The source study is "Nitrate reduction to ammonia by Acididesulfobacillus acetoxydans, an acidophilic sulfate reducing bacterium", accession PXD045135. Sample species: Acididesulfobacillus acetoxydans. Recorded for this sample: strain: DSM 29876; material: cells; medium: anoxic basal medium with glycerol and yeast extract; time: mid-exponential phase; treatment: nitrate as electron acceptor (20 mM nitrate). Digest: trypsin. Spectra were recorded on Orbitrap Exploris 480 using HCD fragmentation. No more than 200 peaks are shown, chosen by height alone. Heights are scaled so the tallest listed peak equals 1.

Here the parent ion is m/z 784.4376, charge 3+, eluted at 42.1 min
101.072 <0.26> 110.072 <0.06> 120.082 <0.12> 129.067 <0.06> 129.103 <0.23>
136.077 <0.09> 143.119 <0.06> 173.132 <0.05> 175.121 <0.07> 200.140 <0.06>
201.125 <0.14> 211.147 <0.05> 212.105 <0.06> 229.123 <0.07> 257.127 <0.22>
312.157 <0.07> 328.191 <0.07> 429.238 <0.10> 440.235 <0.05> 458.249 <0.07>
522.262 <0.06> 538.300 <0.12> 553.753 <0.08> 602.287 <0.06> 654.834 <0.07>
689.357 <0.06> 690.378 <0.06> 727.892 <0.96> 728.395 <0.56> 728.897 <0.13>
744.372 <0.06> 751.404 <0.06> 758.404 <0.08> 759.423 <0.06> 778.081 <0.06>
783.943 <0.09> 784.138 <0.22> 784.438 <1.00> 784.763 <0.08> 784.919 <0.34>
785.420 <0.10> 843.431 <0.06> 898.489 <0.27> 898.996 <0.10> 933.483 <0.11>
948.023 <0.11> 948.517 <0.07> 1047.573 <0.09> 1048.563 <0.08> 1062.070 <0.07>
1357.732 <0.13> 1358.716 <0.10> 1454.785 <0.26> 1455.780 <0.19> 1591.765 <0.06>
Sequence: GAQVTVLDLPPVVELMGERAEK (high, 90%)
Mods: none | Theoretical neutral mass: 2350.2566 Da | Mass error: +14.6 ppm | Intensity explained: 54% | Bonds covered: 8 of 21 | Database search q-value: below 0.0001 | Protein match: Methylase involved in ubiquinone/menaquinone biosynthesis (DEACI_1738, A0A8S0XZV2) | Location: 173-194 | Neutral mass: 2350.291 Da | Order not fixed by the main ion series: G1-A2, V4-T5, L7-L9, P11-E14, L15-M16, G17-K22
Marked peaks: 727.892: y13²⁺, 728.395: y13²⁺ M+1, 898.489: y16²⁺, 1454.785: y13, 101.072: a2, 129.103: y1-H2O, 257.127: b3, 1455.780: y13 M+1, 201.125: internal-VT, 1357.732: y12, 728.897: y13²⁺ M+2, 538.300: b6-H2O, 933.483: y8, 948.023: y17²⁺, 898.996: y16²⁺ M+1, 429.238: internal-TVLD, 328.191: internal-VLD, 458.249: y8-H2O²⁺, 948.517: y17²⁺ M+1, 689.357: y6, 129.067: b2, 211.147: internal-LP